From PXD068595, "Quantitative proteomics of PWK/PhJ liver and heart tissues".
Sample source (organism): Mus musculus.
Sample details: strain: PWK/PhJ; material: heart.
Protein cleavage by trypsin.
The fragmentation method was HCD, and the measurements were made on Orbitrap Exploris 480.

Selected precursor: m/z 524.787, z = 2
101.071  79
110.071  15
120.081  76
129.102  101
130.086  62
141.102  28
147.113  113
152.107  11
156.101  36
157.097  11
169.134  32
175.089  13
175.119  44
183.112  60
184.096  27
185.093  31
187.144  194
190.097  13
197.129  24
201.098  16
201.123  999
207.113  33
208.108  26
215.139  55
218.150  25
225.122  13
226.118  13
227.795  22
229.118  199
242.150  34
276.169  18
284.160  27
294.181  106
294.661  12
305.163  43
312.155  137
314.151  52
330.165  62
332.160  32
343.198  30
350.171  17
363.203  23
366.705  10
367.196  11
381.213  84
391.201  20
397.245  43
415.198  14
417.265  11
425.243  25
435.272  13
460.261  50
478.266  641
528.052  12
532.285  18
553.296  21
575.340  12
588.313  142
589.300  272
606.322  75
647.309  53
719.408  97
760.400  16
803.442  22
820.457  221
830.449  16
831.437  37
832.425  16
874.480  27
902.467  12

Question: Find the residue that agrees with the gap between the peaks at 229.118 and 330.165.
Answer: The residue matching the gap of 101.047 is threonine (T), residue mass 101.048.

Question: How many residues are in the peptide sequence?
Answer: It has 9 residues.

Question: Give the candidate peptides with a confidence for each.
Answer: DLTIQPSFK, 99%

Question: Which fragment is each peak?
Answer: 147.113 is y1 +K; 294.181 is y2 +F; 381.213 is y3 +S; 478.266 is y4 +P; 606.322 is y5 +Q; 719.408 is y6 +I; 820.457 is y7 +T; 229.118 is b2 +DL; 330.165 is b3 +T; 902.467 is b8; 129.102 is y1-H2O; 130.086 is y1-NH3; 276.169 is y2-H2O; 363.203 is y3-H2O; 588.313 is y5-H2O; 589.300 is y5-NH3; 294.661 is y5-H2O++; 312.155 is b3-H2O; 425.243 is b4-H2O; 553.296 is b5-H2O; 201.123 is a2; 157.097 is internal PS-CO; 185.093 is internal PS; 187.144 is internal LT-CO; 197.129 is internal LT-H2O; 215.139 is internal LT; 226.118 is internal QP; 242.150 is internal IQ; 314.151 is internal PSF-H2O; 332.160 is internal PSF; 343.198 is internal TIQ; 101.071 is Imm-Q; 120.081 is Imm-F

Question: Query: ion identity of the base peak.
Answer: That's a2 at m/z 201.123, in other words the first 2 residues (DL), charge 1+, minus CO.